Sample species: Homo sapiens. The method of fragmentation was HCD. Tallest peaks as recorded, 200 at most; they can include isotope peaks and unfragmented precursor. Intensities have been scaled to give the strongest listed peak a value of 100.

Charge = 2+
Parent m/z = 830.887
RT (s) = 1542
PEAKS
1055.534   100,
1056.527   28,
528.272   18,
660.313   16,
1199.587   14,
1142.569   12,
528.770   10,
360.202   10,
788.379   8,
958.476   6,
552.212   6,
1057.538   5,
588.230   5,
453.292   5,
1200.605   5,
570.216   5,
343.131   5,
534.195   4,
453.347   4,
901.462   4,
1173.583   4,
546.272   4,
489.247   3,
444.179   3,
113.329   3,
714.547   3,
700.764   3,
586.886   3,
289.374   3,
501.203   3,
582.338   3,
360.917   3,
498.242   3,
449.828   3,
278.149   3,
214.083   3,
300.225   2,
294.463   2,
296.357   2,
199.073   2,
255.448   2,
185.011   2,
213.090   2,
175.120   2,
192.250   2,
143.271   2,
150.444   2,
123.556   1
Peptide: SGSETGSPGLQNGEGQR (confidence 99%)
Elemental formula: C64H105N23O29; Matched intensity: 66%; Bonds covered: 11 of 16; Source protein: Dematin (DMTN, Q08495); Protein positions: 309-325; Protein's organism: Homo sapiens; Measured neutral mass: 1659.759 Da; Residues whose order the peaks leave open: S1-T5, G15-Q16
Fragment ions:
| m/z | ion |
|---|---|
| 175.12 | y1 +R |
| 360.20 | y3 +GQ |
| 489.25 | y4 +E |
| 546.27 | y5 +G |
| 660.31 | y6 +N |
| 788.38 | y7 +Q |
| 901.46 | y8 +L |
| 958.48 | y9 +G |
| 1055.53 | y10 +P |
| 528.27 | y10++ |
| 1142.57 | y11 +S |
| 1199.59 | y12 +G |
| 214.08 | b3-H2O |
| 343.13 | b4-H2O |
| 444.18 | b5-H2O |
| 501.20 | b6-H2O |
| 588.23 | b7-H2O |
| 528.77 | y10++ iso1 |